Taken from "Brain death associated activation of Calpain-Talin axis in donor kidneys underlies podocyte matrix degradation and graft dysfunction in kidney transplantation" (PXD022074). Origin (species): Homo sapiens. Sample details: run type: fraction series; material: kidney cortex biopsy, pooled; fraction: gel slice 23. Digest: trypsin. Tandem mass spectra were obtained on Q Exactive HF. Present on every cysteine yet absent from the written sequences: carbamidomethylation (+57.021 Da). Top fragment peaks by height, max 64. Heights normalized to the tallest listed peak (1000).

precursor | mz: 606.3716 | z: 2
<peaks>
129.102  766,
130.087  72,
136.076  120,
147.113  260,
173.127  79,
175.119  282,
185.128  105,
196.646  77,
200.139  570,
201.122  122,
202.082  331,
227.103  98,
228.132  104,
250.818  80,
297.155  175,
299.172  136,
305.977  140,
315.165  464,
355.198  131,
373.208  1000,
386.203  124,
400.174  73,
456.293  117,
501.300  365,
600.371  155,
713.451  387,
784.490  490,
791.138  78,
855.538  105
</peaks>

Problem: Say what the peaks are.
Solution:
| m/z | ion |
|---|---|
| 147.113 | y1 +K |
| 373.208 | y3 +PE |
| 501.300 | y4 +K |
| 600.371 | y5 +V |
| 713.451 | y6 +L |
| 784.490 | y7 +A |
| 201.122 | b2 +LS |
| 315.165 | b3 +N |
| 129.102 | y1-18 |
| 130.087 | y1-17 |
| 355.198 | y3-18 |
| 297.155 | b3-18 |
| 173.127 | a2 |
| 185.128 | internal LA |
| 200.139 | internal NL-28 |
| 202.082 | internal SN |
| 227.103 | internal PE |
| 228.132 | internal NL |
| 299.172 | internal NLA |
| 386.203 | internal SNLA |

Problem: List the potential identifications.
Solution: LSNLALVKPEK - 99%

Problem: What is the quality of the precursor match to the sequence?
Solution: m/z (calc) = 606.3715; error = +0.1 ppm.